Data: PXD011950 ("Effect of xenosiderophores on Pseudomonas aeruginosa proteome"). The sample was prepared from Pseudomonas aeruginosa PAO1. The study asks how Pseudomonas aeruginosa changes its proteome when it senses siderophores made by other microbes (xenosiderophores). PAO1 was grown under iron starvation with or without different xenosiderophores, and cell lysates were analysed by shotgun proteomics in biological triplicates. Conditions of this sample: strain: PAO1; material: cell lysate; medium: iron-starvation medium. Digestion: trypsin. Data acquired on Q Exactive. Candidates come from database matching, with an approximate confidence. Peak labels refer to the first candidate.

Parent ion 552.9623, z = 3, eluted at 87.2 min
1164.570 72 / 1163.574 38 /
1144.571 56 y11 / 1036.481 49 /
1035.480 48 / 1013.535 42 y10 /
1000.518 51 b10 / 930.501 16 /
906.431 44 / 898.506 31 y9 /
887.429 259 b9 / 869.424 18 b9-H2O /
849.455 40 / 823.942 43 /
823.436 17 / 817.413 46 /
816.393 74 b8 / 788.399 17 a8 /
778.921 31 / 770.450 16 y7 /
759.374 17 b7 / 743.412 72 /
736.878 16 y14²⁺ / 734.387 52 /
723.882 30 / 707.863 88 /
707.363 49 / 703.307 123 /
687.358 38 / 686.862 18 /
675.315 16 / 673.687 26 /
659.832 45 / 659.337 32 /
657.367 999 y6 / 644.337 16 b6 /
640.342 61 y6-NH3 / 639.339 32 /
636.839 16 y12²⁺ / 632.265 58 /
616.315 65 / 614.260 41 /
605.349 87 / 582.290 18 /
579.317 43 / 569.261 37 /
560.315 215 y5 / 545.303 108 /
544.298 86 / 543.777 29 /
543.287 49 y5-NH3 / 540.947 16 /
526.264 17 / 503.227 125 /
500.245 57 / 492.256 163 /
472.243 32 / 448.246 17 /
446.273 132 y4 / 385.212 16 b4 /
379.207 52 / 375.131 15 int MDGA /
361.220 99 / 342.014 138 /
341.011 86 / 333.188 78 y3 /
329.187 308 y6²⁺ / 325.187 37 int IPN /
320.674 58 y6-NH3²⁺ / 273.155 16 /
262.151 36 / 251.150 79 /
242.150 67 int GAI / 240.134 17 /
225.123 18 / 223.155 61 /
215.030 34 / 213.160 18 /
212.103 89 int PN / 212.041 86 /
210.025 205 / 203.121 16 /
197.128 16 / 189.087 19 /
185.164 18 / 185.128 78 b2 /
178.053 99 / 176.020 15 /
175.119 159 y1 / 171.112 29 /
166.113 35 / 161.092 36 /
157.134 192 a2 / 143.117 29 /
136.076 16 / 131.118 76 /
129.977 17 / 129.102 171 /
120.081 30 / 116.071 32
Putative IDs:
#1 AIAEKMDGAIPNLSAR [99%]
Modifications: none | Molecular formula: C70H121N21O23S | Monoisotopic mass: 1655.8665 Da | Matched intensity: 46% | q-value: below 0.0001 | Taxon: Pseudomonas aeruginosa | Order taken from the database: A1-I2, A3-E4, S14-A15